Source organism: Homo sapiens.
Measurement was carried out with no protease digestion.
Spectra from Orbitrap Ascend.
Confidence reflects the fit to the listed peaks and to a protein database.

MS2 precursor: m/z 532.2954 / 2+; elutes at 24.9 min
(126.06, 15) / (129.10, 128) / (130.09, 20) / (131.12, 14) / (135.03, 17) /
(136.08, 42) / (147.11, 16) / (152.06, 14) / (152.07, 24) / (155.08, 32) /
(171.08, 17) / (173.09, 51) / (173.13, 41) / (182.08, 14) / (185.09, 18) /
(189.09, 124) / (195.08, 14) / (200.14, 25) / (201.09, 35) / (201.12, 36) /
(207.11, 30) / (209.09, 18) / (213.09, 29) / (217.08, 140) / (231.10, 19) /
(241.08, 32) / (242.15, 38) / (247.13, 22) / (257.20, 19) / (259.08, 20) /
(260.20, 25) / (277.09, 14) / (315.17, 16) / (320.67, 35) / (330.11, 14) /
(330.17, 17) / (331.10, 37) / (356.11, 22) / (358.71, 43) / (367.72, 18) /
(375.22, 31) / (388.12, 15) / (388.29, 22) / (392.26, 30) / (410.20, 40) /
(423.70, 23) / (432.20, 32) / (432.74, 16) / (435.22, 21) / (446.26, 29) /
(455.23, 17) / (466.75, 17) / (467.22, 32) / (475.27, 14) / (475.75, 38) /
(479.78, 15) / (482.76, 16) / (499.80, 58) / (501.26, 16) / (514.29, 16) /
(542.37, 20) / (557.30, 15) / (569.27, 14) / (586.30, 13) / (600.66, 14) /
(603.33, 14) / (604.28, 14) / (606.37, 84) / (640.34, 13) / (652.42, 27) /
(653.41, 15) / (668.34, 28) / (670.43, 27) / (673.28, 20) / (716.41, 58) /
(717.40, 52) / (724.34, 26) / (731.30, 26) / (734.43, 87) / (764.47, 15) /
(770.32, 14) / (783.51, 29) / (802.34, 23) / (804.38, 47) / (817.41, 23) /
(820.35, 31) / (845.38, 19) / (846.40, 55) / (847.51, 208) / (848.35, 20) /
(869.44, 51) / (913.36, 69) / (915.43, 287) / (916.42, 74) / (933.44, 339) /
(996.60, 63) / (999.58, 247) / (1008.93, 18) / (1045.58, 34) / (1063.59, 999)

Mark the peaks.
y2 (260.20), y3 (388.29), y5 (606.37), y6 (734.43), y6^2 (367.72), y7 (847.51), b2 (217.08), b3 (330.17), b8^2 (466.75), y5-CH4SO (542.37), y6-CH4SO (670.43), y6-NH3 (717.40), y7-CH4SO (783.51), y8-H2O^2 (479.78), a2 (189.09), precursor (1063.59)

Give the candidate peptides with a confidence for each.
1) SEIQAM[Oxidation]KKL	85%
2) SLEQM[Oxidation]AKLK	10%
More than one peptide fits the precursor and some of the fragments.

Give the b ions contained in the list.
b2, b3 and b8.